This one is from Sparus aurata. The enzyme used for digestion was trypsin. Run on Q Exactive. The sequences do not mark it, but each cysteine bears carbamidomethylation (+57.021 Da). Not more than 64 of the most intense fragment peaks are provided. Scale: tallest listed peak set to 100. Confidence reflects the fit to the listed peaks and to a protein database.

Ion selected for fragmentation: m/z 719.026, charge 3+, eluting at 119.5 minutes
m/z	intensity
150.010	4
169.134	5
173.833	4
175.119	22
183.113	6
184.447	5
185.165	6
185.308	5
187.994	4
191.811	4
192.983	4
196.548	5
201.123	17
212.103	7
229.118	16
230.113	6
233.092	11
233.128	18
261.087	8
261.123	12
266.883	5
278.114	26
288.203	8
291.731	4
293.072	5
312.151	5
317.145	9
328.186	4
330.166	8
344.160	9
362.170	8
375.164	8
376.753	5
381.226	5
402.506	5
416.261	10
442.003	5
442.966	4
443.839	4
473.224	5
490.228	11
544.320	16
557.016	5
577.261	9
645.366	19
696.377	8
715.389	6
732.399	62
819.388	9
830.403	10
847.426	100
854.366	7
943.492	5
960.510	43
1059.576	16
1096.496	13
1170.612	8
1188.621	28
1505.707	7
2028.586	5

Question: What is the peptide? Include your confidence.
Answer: YNPYTQSIEVLDSTQQLR
Assignment confidence: secure

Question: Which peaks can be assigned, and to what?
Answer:
175.119  y1
183.113  int(SI-H2O)
201.123  int(SI)
212.103  int(NP)
229.118  int(EV)
230.113  int(TQ)
233.128  int(PY-CO)
261.087  b2-NH3
261.123  int(PY)
278.114  b2
288.203  y2
317.145  int(TQS)
328.186  int(VLD)
330.166  int(SIE)
344.160  int(PYT-H2O)
362.170  int(PYT)
375.164  b3
416.261  y3
490.228  int(PYTQ)
544.320  y4
577.261  int(PYTQS)
645.366  y5
732.399  y6
830.403  y7-NH3
847.426  y7
854.366  b7
943.492  y8-NH3
960.510  y8
1059.576  y9
1096.496  b9
1170.612  y10-H2O
1188.621  y10

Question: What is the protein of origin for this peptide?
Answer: Phenylalanine-4-hydroxylase (PAH, A0A671WTF0), residues 423 to 440.